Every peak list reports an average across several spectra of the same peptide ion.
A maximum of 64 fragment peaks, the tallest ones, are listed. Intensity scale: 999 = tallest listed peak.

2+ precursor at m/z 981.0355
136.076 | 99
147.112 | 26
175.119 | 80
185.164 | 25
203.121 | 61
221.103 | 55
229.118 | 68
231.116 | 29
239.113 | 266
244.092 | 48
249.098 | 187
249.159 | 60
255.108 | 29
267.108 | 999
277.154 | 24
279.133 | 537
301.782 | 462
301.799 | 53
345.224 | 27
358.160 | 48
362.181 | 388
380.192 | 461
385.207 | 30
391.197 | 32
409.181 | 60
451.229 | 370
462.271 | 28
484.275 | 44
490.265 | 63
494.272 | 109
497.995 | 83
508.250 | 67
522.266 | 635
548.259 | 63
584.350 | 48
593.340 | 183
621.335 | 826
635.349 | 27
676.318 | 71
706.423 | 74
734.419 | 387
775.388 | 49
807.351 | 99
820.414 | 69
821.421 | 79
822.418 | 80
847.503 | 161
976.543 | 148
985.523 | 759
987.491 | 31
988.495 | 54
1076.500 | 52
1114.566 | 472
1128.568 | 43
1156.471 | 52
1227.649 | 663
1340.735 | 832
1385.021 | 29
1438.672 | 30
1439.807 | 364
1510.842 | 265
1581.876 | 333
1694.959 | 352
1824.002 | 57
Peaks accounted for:
175.12	y1
239.11	a2
249.10	b2-H2O
267.11	b2
362.18	b3-H2O
380.19	b3
385.21	EIAA internal
451.23	b4
494.27	a5
522.27	b5
548.26	y6
593.34	a6
621.34	b6
676.32	y7
706.42	a7
734.42	b7
775.39	y8
847.50	b8
976.54	b9
985.52	y10
1114.57	y11
1227.65	y12
1340.74	y13
1439.81	y14
1510.84	y15
1581.88	y16
1694.96	y17
1824.00	y18
Potential peptides:
- HEIAAVIIEPIVQGAGGMR | 0.99
Modifications: none
Theoretical neutral mass: 1960.0564 Da
Intensity explained: 78%
Stretches of unproven order: P10-I11, G14-M18

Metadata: The sample originates from Escherichia coli. The fragmentation method was HCD.